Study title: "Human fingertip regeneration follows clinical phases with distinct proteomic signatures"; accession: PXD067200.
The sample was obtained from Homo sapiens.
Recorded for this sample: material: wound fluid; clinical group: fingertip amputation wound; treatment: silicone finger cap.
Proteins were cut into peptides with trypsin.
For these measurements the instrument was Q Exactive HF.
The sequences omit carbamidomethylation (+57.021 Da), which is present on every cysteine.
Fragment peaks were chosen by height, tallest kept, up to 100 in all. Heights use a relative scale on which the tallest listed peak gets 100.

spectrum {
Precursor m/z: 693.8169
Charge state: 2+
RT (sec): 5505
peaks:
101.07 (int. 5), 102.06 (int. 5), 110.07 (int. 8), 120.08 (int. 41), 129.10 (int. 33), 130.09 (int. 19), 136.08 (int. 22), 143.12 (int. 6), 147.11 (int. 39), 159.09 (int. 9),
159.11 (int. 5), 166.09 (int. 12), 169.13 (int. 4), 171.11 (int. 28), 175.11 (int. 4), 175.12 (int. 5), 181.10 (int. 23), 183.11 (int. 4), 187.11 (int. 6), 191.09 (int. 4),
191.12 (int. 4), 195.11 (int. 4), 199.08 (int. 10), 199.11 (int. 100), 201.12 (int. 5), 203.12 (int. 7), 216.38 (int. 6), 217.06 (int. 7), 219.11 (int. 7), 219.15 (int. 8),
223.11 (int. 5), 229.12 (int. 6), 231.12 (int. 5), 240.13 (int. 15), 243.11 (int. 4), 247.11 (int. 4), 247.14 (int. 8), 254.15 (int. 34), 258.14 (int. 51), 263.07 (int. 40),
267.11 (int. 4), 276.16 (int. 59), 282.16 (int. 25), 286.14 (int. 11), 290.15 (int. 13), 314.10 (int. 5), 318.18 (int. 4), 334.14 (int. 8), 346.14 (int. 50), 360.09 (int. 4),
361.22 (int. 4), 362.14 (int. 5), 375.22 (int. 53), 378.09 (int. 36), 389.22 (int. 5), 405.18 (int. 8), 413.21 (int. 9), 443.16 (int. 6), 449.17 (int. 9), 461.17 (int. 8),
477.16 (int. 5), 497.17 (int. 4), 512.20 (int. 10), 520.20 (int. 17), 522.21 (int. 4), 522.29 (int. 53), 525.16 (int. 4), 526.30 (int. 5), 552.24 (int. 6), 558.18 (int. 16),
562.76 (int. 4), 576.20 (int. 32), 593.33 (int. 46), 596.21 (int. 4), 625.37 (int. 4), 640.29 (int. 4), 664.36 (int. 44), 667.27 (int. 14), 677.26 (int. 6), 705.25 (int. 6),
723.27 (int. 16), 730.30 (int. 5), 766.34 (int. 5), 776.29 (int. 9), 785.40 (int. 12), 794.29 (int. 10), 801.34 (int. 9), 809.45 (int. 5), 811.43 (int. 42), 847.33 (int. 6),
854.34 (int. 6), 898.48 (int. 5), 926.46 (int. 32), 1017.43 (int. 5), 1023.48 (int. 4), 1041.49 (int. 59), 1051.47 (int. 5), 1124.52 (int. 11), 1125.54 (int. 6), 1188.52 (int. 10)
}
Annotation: {"y1": 147.11, "y2": 276.16, "y3": 375.22, "y4": 522.29, "y5": 593.33, "y6": 664.36, "y7": 811.43, "y8": 926.46, "y9": 1041.49, "y10": 1188.52, "b2": 199.11, "b3": 346.14, "b4": 461.17, "b5": 576.20, "b6": 723.27, "b7": 794.29, "y1-H2O": 129.10, "y1-NH3": 130.09, "y2-H2O": 258.14, "y9-H2O": 1023.48, "y10-CH4SO": 1124.52, "b2-H2O": 181.10, "b4-H2O": 443.16, "b5-CH4SO": 512.20, "b5-H2O": 558.18, "b6-H2O": 705.25, "b7-CH4SO": 730.30, "b7-H2O": 776.29, "b8-CH4SO": 801.34, "b8-H2O": 847.33, "a2": 171.11, "int FA-CO": 191.12, "int VE-CO": 201.12, "int FA": 219.11, "int FV-CO": 219.15, "int VE": 229.12, "int VM[Oxidation]": 247.11, "int FV": 247.14, "int M[Oxidation]D": 263.07, "int FAA": 290.15, "int AFV": 318.18, "int DFA": 334.14, "int VM[Oxidation]D": 362.14, "int M[Oxidation]DD": 378.09, "int AAFV": 389.22, "int DFAA": 405.18, "int DDFA": 449.17, "int VM[Oxidation]DD": 477.16, "int M[Oxidation]DDF": 525.16, "immonium E": 102.06, "immonium F": 120.08}
Matches: {"[Formyl]-AVM[Oxidation]DDFAAFVEK": 0.85}
PTMs: formylation on the N-terminus and oxidation on M3
Formula: C62H91N13O21S
Calculated monoisotopic mass: 1385.6173 Da
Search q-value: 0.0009
Observed mass: 1385.619 Da